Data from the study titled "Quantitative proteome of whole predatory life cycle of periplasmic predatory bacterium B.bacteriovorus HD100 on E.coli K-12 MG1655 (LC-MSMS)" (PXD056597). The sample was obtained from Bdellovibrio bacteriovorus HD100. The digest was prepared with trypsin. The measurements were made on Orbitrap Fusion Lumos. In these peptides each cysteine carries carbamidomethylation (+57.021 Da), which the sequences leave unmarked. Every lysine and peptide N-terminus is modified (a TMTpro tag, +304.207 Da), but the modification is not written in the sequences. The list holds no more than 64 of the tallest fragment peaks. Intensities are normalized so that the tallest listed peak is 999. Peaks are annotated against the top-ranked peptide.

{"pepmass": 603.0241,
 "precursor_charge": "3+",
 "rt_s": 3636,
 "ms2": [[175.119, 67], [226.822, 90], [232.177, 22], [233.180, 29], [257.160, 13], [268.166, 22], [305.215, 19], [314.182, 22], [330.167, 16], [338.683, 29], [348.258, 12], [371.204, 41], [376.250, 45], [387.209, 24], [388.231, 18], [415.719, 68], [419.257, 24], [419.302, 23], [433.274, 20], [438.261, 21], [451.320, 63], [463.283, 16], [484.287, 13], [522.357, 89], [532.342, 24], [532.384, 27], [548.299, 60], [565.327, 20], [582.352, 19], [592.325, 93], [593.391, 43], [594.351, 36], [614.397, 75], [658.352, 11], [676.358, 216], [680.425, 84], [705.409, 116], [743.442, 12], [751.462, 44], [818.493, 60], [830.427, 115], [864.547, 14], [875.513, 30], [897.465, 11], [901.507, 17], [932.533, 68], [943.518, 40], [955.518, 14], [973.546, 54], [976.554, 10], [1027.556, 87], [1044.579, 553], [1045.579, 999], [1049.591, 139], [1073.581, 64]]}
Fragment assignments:
m/z 451.32: y1
m/z 522.36: y2
m/z 593.39: y3
m/z 680.43: y4
m/z 751.46: y5
m/z 864.55: y6
m/z 433.27: b2
m/z 548.30: b3
m/z 676.36: b4
m/z 830.43: b6
m/z 943.52: b7
m/z 658.35: b4-H2O
m/z 268.17: internal-PGL
m/z 305.22: intact tag
Top hit: GADQPGLLASAAK
Match confidence: 99%
Also possible: nothing close
Mods: only the fixed ones
Calculated mass: 1806.0496 Da
Precursor mass error: +0.5 ppm
Share of listed intensity explained: 21%
Residues the ladder does not order: G1-A2, P5-G6